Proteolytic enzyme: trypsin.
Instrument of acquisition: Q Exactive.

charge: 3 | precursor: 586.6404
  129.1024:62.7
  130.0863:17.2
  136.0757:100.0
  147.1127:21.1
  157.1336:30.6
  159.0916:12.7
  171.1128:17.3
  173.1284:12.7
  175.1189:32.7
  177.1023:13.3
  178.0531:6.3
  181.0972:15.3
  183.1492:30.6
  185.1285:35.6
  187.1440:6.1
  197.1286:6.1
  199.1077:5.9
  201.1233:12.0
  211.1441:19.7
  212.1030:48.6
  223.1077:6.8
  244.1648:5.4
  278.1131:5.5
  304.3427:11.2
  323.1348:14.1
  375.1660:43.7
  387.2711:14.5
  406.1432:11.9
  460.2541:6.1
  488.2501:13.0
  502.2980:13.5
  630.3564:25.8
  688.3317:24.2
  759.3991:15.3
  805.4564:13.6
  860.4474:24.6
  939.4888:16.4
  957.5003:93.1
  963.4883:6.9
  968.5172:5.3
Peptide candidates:
1. LAEPNYLPTEQDVLR - 0.99
Mods: none; Calculated mass: 1756.8996 Da; Error: -0.1 ppm; Share of listed intensity explained: 71%; Bonds covered: 9 of 14; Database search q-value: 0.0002; Measured neutral mass: 1756.899 Da; Residues whose order the peaks leave open: L1-A2, E3-Y6, V13-L14
Fragment matches: 136.0757 [imm Y] | 957.5003 [y8+] | 212.1030 [internal PN] | 375.1660 [internal PNY] | 185.1285 [b2+] | 175.1189 [y1+] | 183.1492 [internal LP-CO] | 157.1336 [a2+] | 630.3564 [y5+] | 860.4474 [y7+] | 688.3317 [b6+] | 211.1441 [internal LP] | 171.1128 [internal PT-CO] | 939.4888 [y8-H2O+] | 181.0972 [internal PT-H2O] | 759.3991 [y6+] | 387.2711 [y3+] | 502.2980 [y4+] | 488.2501 [internal PNYL] | 199.1077 [internal PT] | 278.1131 [internal NY]